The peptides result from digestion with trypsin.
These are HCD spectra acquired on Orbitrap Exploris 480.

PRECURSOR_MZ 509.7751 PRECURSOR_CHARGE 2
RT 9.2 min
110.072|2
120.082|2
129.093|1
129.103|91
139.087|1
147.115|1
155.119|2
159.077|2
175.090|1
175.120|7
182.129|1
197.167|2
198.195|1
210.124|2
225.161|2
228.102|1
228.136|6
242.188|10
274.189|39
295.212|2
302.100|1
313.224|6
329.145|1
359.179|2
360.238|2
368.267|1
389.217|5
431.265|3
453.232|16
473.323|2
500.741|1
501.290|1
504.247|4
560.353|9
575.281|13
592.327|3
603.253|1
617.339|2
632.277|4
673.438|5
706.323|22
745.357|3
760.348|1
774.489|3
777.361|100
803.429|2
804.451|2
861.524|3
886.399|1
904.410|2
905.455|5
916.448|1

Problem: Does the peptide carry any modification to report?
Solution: No modification to report.

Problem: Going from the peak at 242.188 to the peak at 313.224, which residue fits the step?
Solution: The peaks are 71.036 apart, matching alanine (A) with residue mass 71.037.

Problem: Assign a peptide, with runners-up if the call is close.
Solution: LKAMADDVR
Conf.: secure

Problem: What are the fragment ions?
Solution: 175.120 -> y1, 225.161 -> b2-NH3, 242.188 -> b2, 274.189 -> y2, 295.212 -> b3-H2O, 302.100 -> int(ADD), 313.224 -> b3, 389.217 -> y3, 453.232 -> y8 2+, 504.247 -> y4, 575.281 -> y5, 706.323 -> y6, 745.357 -> b7, 777.361 -> y7, 905.455 -> y8
Looks chimeric with: TGSTISLGKR, 2+, precursor 510.30. Ions: 159.077 -> b2, 360.238 -> y3, 473.323 -> y4, 560.353 -> y5, 673.438 -> y6, 774.489 -> y7, 861.524 -> y8